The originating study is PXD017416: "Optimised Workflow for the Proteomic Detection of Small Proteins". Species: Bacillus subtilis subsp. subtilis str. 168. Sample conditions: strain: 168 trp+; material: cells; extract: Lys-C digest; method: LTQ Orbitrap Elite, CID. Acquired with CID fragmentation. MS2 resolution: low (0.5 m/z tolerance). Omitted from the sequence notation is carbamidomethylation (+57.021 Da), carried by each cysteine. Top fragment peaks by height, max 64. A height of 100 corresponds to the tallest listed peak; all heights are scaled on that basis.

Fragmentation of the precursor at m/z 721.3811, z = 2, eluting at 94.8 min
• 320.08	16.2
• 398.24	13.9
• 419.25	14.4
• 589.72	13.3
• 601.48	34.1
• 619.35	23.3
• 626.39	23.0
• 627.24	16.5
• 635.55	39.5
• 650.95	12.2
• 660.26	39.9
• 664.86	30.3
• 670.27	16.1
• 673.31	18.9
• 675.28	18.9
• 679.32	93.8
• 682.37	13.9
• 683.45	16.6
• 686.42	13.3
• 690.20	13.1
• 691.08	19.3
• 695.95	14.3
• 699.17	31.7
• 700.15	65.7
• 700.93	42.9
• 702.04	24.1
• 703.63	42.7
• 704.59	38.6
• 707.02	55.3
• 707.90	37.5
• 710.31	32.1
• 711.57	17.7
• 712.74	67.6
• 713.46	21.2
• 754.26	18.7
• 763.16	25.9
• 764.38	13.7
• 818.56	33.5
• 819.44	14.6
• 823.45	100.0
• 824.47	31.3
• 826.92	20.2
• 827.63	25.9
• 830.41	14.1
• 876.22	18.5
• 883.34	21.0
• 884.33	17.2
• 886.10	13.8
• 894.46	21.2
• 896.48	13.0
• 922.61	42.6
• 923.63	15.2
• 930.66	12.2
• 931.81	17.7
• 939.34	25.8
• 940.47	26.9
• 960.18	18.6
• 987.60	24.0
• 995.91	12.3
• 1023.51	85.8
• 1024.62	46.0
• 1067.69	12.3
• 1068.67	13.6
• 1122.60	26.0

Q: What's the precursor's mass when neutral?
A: Mass (neutral) 1440.748 Da, computed as (m/z − 1.00728) × 2.

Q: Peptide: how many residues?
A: The peptide has 13 residues.

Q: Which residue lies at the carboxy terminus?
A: K = lysine.

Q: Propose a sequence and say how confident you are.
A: TAFVTVYDVAEVK
Match confidence: secure
Next best: none

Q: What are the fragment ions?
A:
| m/z | ion |
|---|---|
| 320.08 | b3 |
| 419.25 | b4 |
| 619.35 | b6 |
| 635.55 | y11²⁺ |
| 660.26 | y6 |
| 712.74 | prec-H2O²⁺ |
| 823.45 | y7 |
| 824.47 | y7 M+1 |
| 922.61 | y8 |
| 923.63 | y8 M+1 |
| 1023.51 | y9 |
| 1024.62 | y9 M+1 |
| 1122.60 | y10 |

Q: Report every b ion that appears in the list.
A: b3, b4 and b6.

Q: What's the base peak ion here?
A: m/z 823.45 corresponds to y7, i.e. the last 7 residues (YDVAEVK), charge 1+.